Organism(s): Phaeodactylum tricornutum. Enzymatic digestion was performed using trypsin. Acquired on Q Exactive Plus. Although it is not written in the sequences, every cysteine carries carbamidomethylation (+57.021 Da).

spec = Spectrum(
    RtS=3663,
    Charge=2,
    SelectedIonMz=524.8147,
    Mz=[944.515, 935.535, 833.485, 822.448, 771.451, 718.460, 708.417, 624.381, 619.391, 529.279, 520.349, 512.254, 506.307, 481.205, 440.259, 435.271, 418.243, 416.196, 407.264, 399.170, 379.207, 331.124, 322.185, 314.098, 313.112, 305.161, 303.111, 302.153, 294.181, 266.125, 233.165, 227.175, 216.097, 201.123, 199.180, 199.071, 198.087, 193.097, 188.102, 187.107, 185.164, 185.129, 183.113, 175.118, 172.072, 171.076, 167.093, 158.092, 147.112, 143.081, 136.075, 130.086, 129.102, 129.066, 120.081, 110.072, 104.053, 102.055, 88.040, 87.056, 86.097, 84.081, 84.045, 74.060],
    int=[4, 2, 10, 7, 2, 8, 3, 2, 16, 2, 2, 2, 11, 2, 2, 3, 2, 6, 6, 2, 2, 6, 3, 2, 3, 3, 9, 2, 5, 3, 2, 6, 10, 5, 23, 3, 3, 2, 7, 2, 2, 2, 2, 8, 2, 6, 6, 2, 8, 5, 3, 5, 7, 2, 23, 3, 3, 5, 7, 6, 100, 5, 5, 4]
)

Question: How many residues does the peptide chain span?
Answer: Length: 9 residues.

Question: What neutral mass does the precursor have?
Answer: M = (m/z − 1.00728) × 2 = 1047.615 Da.

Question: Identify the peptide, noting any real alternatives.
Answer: {"ILNGMILFK": "99%"}

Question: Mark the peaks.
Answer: 86.097 = imm(L/I), 199.180 = a2+, 120.081 = imm(F), 303.111 = NGM internal, 147.112 = y1+, 822.448 = y7+, 129.102 = y1-H2O+, 407.264 = y3+, 87.056 = imm(N), 416.196 = LNGM internal, 227.175 = b2+, 130.086 = y1-NH3+, 294.181 = y2+, 84.081 = imm(K-NH3), 104.053 = imm(M), 935.535 = y8+, 520.349 = y4+, 172.072 = NG internal, 302.153 = GMI internal, 529.279 = b5+, 512.254 = b5-NH3+
Likely also present: NTDVLALFR (2+, m/z 524.79): 175.118 = y1+, 216.097 = b2+, 322.185 = y2+, 331.124 = b3+, 435.271 = y3+, 506.307 = y4+, 619.391 = y5+, 718.460 = y6+, 833.485 = y7+